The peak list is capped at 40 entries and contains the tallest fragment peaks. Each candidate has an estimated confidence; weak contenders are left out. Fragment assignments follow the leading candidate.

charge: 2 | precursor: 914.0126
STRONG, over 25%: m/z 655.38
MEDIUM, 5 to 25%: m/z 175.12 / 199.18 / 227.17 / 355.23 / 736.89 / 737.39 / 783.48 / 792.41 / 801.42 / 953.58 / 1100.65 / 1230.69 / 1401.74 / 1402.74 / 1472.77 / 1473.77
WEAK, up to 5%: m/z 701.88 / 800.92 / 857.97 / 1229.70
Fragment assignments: 175.12 -> y1 | 655.38 -> y7 | 783.48 -> y8 | 953.58 -> y10 | 1100.65 -> y11 | 1229.70 -> y12 | 1401.74 -> y14 | 1472.77 -> y15 | 736.89 -> y15^2 | 800.92 -> y16^2 | 227.17 -> b2 | 355.23 -> b3 | 792.41 -> y16-NH3^2 | 199.18 -> a2 | 737.39 -> y15^2 13C
Potential peptides:
- ILQAGDEFGLKPAGLAAR (99%)
Chemical formula: C82H135N23O24
Theoretical neutral mass: 1826.0050 Da
Precursor mass error: +3.1 ppm
Intensity explained: 81%
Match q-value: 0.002
Observed mass: 1826.011 Da
Order taken from the database: G5-D6, G9-L10, P12-A17

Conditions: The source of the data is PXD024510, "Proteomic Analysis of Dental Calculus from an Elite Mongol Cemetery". Sample details: organism: Homo sapiens; material: dental calculus (archaeological); extract: SP3 protein extraction, trypsin digest. The digesting enzyme was trypsin. Acquired on Q Exactive.